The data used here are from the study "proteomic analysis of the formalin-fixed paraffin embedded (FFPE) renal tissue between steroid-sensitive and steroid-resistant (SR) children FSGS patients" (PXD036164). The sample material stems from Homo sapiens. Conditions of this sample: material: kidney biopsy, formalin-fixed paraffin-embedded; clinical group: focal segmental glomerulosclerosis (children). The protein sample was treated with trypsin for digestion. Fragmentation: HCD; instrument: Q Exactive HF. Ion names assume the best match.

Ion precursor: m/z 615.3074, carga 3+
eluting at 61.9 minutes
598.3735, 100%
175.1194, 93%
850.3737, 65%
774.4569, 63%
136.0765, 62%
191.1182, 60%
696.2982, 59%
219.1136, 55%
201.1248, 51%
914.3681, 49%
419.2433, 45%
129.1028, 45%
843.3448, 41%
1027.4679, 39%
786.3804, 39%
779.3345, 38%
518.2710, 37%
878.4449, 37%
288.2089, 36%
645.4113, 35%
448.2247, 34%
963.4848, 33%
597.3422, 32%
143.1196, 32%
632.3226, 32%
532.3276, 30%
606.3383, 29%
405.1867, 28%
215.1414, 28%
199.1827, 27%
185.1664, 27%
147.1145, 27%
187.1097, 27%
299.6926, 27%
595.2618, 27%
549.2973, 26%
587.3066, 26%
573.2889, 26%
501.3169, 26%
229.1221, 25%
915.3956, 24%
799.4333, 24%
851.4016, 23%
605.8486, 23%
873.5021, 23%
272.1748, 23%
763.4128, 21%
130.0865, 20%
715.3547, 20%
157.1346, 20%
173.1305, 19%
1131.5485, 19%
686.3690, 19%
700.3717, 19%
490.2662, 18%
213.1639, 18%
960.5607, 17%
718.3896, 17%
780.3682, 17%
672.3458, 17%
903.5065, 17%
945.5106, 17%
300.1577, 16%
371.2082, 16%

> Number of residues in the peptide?
17 residues.

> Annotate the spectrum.
175.12 is y1 +R, 448.22 is y4 +SGE, 595.26 is y5 +M(+15.99), 696.30 is y6 +T, 843.34 is y7 +M(+15.99), 914.37 is y8 +A, 1027.47 is y9 +L, 219.11 is b2 +FA, 405.19 is b4 +AD, 518.27 is b5 +I, 718.39 is b7 +IS, 700.37 is b7-H2O, 799.43 is b8-H2O, 191.12 is a2, 300.16 is int. ADI

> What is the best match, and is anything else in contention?
FAADIISVLAM(+15.99)TM(+15.99)SGER, very strong, 99%

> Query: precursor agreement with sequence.
Computed m/z 615.3025, giving +8.0 ppm error.

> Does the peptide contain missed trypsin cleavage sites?
Zero missed sites.

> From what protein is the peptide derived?
26S proteasome non-ATPase regulatory subunit 2 (PSMD2, Q13200), residues 121 to 137.